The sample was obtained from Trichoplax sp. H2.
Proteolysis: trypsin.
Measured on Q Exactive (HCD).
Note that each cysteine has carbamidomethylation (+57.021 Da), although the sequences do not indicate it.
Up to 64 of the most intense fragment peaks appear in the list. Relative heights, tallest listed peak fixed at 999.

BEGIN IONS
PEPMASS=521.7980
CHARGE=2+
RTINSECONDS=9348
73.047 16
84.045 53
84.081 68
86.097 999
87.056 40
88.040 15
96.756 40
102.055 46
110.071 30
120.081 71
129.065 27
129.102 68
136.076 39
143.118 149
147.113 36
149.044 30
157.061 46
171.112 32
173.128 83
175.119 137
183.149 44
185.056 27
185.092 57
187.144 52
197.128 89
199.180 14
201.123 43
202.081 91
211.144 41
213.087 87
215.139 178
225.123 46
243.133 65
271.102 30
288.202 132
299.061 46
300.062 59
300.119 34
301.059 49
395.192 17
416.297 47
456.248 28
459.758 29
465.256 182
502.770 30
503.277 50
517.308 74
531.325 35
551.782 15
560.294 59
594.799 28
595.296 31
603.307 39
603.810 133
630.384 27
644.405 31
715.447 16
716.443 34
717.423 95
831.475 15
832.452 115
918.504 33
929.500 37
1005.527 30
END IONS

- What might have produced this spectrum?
  - LPDSITQLR	0.99

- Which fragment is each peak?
  imm(L/I): 86.097
y8++: 465.256
internal IT: 215.139
y1: 175.119
y2: 288.202
y7: 832.452
y6: 717.423
internal IT-H2O: 197.128
internal PD: 213.087
internal SI-CO: 173.128
y4: 517.308
internal PD-CO: 185.092
imm(Q-NH3): 84.045
internal IT-CO: 187.144
a2: 183.149
internal SI: 201.123
b2: 211.144
y8: 929.500
internal PDS: 300.119
y8-H2O++: 456.248
y5: 630.384
b4-H2O: 395.192
imm(D): 88.040

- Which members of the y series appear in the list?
  y1, y2, y4, y5, y6, y7 and y8.

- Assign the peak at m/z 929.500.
  Ion: y8. m/z: 929.500. Corresponds to the last 8 residues (PDSITQLR), charge 1+.